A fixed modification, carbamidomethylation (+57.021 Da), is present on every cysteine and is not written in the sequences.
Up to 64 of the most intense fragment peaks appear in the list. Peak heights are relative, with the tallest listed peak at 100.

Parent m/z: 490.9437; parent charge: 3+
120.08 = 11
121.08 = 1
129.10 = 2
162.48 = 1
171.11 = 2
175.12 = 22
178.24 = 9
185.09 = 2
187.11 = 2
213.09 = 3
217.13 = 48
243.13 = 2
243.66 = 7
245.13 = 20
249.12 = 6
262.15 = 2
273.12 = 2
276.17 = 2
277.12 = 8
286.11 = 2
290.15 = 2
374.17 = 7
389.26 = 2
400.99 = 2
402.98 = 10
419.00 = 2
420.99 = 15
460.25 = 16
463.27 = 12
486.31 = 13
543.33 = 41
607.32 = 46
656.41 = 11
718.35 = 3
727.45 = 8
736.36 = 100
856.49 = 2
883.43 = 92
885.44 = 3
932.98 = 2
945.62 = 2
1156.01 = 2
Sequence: VSESVLEALGPITR
Assignment confidence: 99%
Alternatives: none close
Modifications: none | Mass error: +0.2 ppm
Fragment matches:
120.08 = 11 = ?
121.08 = 1 = ?
129.10 = 2 = ?
162.48 = 1 = ?
171.11 = 2 = ?
175.12 = 22 = y_1+
178.24 = 9 = ?
185.09 = 2 = ?
187.11 = 2 = b_2+
213.09 = 3 = ?
217.13 = 48 = ?
243.13 = 2 = ?
243.66 = 7 = y_4++
245.13 = 20 = ?
249.12 = 6 = ?
262.15 = 2 = ?
273.12 = 2 = ?
276.17 = 2 = y_2+
277.12 = 8 = ?
286.11 = 2 = ?
290.15 = 2 = ?
374.17 = 7 = ?
389.26 = 2 = y_3+
400.99 = 2 = ?
402.98 = 10 = ?
419.00 = 2 = ?
420.99 = 15 = ?
460.25 = 16 = ?
463.27 = 12 = ?
486.31 = 13 = y_4+
543.33 = 41 = y_5+
607.32 = 46 = ?
656.41 = 11 = y_6+
718.35 = 3 = ?
727.45 = 8 = y_7+
736.36 = 100 = ?
856.49 = 2 = y_8+
883.43 = 92 = ?
885.44 = 3 = ?
932.98 = 2 = ?
945.62 = 2 = ?
1156.01 = 2 = ?

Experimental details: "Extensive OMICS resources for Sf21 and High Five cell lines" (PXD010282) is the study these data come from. The study's record names Spodoptera frugiperda and Trichoplusia ni. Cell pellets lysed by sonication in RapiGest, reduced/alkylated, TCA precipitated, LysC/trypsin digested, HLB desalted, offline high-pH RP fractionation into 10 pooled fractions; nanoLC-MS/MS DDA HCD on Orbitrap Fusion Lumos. Sample conditions: strain: High Five; material: cells; extract: tryptic peptides, high pH reversed-phase prefractionated; method: MaxQuant Andromeda peak list, HCD FTMS. Cleaved with trypsin. Multiply charged fragments may be listed at their singly charged m/z, since the data were charge-deconvoluted.